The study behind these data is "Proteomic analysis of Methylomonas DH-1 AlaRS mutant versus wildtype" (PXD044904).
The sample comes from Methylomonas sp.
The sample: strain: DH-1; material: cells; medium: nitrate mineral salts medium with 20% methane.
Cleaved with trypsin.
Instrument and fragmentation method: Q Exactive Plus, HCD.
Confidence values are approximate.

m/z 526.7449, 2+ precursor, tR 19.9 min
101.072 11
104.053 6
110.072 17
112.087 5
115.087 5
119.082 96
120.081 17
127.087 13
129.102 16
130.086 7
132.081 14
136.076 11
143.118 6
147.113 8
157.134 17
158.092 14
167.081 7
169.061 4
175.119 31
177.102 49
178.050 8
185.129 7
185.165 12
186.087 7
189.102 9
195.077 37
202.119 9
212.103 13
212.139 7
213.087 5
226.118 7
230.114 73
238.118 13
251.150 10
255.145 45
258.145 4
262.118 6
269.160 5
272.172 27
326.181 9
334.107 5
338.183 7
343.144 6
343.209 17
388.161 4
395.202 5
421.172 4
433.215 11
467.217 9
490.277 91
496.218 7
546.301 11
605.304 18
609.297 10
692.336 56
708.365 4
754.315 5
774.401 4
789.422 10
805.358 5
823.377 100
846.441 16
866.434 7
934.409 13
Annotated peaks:
175.119 y1 +R
272.172 y2 +P
343.209 y3 +A
490.277 y4 +F
605.304 y5 +D
692.336 y6 +S
823.377 y7 +M
230.114 b2 +TQ
158.092 y1-17
255.145 y2-17
326.181 y3-17
934.409 y8-17
467.217 y8-18^2
212.103 b2-18
213.087 b2-17
343.144 b3-18
202.119 a2
334.107 int(MSD)
421.172 int(SDFA)
101.072 immonium Q
104.053 immonium M
112.087 immonium R-17
120.081 immonium F
Peptide: TQMSDFAPR, probability 0.99
PTMs: none
Calculated monoisotopic mass: 1051.4757 Da
Error: -0.4 ppm
Intensity explained: 53%
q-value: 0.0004
Residues whose order the peaks leave open: T1-Q2